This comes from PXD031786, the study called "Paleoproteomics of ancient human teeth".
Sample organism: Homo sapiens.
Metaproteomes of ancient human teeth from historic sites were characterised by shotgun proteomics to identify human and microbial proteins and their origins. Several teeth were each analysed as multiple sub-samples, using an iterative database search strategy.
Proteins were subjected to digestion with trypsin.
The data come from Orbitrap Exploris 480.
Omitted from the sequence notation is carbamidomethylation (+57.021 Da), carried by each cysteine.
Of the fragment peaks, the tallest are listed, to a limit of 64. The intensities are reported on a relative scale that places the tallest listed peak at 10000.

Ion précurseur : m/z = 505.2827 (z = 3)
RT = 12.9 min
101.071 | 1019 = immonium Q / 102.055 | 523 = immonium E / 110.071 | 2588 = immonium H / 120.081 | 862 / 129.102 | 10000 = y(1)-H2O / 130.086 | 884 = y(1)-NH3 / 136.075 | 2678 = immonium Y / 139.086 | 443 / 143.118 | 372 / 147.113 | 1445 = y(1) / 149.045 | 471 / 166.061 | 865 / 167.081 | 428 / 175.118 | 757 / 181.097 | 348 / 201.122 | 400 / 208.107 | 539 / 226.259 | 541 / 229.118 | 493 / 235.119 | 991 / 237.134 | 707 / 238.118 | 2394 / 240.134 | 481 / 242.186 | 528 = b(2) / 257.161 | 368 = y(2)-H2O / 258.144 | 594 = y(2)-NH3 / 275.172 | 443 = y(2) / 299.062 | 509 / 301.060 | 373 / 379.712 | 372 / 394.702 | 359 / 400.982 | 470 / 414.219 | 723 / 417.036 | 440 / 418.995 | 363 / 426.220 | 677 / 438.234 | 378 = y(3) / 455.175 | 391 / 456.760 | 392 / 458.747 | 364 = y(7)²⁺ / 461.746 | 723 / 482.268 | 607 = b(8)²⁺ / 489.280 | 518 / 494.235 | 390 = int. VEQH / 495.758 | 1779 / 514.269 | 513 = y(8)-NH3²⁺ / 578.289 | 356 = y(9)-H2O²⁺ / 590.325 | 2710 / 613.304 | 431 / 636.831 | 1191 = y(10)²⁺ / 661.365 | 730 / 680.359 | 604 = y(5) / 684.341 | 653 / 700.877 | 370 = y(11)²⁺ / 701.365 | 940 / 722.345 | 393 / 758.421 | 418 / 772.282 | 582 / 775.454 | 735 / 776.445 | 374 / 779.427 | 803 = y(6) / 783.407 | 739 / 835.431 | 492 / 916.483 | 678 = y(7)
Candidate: LKVEQHVELYQK 0.99
Monoisotopic mass: 1512.8300 Da | Precursor mass error: -2.5 ppm | Organism: Homo sapiens | Stretches of unproven order: V3-Q5